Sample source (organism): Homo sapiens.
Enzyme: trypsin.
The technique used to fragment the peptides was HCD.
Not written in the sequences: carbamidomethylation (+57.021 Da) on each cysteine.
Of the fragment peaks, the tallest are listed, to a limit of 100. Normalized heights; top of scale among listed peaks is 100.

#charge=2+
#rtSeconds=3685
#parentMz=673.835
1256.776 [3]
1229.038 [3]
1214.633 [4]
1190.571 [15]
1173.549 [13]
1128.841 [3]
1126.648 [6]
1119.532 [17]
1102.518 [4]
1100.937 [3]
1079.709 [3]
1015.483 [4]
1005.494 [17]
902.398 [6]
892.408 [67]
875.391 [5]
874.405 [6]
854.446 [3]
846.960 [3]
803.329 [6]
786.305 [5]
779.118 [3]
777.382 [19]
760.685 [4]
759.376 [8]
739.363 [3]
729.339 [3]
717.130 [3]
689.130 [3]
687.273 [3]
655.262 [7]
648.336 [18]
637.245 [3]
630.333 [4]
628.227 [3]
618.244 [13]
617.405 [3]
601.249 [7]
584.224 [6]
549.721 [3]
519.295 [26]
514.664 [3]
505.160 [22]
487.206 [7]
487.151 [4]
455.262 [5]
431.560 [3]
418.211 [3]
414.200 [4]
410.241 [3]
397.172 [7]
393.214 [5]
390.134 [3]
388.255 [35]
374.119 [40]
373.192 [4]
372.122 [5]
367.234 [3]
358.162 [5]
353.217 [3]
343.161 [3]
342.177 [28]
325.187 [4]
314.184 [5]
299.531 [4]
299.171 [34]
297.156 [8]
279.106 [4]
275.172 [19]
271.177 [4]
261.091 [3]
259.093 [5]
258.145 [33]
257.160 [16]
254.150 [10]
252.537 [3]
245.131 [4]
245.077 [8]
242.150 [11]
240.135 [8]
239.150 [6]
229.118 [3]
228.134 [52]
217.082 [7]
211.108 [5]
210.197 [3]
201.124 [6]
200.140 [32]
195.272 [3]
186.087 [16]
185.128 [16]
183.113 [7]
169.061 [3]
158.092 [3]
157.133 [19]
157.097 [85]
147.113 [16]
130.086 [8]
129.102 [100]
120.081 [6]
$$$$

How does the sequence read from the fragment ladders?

Given a precursor m/z of 673.835 and a charge of 2+, the neutral mass equals 1345.655 Da.

y series | from C-terminus | start H2O + H+ (19.018):
y1 147.113: +128.095 = K
y2 275.172: +128.059 = Q
y3 388.255: +113.083 = L/I
y4 519.295: +131.040 = M
y5 648.336: +129.041 = E
y6 777.382: +129.046 = E
y7 892.408: +115.026 = D
y8 1005.494: +113.086 = L/I
y9 1119.532: +114.038 = N
y10 1190.571: +71.039 = A
Delta mass, final y ion to intact peptide (MH+): 156.09 = a gap consistent with R, or G + V

b series | from N-terminus | start H+ (1.007):
b? 157.097: +156.090 = a gap consistent with R, or G + V
b? 228.134: +71.037 = A
b? 342.177: +114.043 = N
b? 455.262: +113.085 = L/I

Reading, N- to C-terminus: <156.090>ANLDEEMLQK (unresolved stretches are given as masses). Each L may be isoleucine.

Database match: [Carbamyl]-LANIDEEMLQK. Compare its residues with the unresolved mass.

156.090 Da is [Carbamyl]-L, whose residues add up to 156.090.
Calculated mass 1345.655 Da; observed 1345.655 Da.

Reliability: very high, 99%
Fragment assignments:
a1	129.102
y1-NH3	130.086
y1	147.113
b1	157.097
AN-CO internal	158.092
AN internal	186.087
a2	200.140
ID-CO internal	201.124
DE-CO internal	217.082
b2	228.134
ID internal	229.118
LQ internal	242.150
DE internal	245.077
ML internal	245.131
y2-H2O	257.160
y2-NH3	258.145
EE internal	259.093
EM internal	261.091
y2	275.172
ANI internal	299.171
a3	314.184
b3	342.177
NID internal	343.161
IDE internal	358.162
EEM-H2O internal	372.122
MLQ internal	373.192
DEE internal	374.119
y3	388.255
EEM internal	390.134
ANID internal	414.200
b4	455.262
IDEE internal	487.206
DEEM internal	505.160
y4	519.295
y5-H2O	630.333
y5	648.336
y6-H2O	759.376
y6	777.382
y7-H2O	874.405
y7	892.408
y8	1005.494
y9-NH3	1102.518
y9	1119.532
y10-NH3	1173.549
y10	1190.571